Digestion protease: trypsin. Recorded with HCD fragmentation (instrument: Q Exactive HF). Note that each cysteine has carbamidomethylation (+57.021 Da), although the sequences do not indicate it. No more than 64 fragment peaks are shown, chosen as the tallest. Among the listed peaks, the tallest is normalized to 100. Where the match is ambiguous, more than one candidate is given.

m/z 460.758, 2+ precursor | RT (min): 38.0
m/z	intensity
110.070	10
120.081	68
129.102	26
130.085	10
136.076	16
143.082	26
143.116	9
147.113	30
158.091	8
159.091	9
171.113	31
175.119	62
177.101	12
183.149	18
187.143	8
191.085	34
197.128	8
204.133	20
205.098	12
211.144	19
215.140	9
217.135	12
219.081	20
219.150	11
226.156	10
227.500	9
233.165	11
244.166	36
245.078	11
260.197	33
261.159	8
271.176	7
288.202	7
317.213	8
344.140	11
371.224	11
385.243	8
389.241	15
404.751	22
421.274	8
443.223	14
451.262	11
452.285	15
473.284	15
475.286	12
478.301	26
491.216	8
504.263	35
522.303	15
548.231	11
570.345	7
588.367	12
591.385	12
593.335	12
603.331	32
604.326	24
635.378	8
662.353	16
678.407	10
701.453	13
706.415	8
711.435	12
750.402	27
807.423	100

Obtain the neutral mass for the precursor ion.
In daltons, 919.501, from (m/z − 1.00728) × 2.

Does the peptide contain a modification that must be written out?
No.

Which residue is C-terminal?
Lysine, i.e. K.

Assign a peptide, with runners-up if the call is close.
IGFVDELK - 99%

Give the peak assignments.
ion	m/z
immonium F	120.081
y1-H2O	129.102
y1-NH3	130.085
a2	143.116
y1	147.113
b2	171.113
y2	260.197
y3-H2O	371.224
y3	389.241
int(FVDE)	491.216
y4	504.263
y5	603.331
y6	750.402
y7	807.423

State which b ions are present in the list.
b2.